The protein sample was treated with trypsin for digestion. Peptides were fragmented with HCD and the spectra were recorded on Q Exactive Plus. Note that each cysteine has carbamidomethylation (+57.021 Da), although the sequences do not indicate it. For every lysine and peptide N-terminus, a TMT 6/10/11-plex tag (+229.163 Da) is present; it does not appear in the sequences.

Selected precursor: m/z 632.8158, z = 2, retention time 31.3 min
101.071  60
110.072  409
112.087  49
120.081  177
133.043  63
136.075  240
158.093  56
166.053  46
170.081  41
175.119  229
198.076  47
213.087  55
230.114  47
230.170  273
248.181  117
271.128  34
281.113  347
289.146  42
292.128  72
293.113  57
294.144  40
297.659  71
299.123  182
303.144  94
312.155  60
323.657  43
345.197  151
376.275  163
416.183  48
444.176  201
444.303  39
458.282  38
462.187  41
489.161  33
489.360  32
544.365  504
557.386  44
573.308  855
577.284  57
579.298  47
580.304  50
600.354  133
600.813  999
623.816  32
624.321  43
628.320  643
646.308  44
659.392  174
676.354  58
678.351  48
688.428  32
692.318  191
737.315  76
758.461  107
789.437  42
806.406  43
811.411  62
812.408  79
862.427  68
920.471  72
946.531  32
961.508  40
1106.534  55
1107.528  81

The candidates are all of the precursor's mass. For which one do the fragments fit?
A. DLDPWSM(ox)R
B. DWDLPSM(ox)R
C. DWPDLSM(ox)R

Answer: A, DLDPWSM(ox)R.

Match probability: 95%
Fragment annotation: 112.087 = imm R-NH3 | 158.093 = y1-NH3 | 175.119 = y1 | 230.170 = cleaved tag | 345.197 = b1 | 458.282 = b2 | 573.308 = b3 | 600.813 = parent-CH4SO++ | 628.320 = y5-CH4SO | 692.318 = y5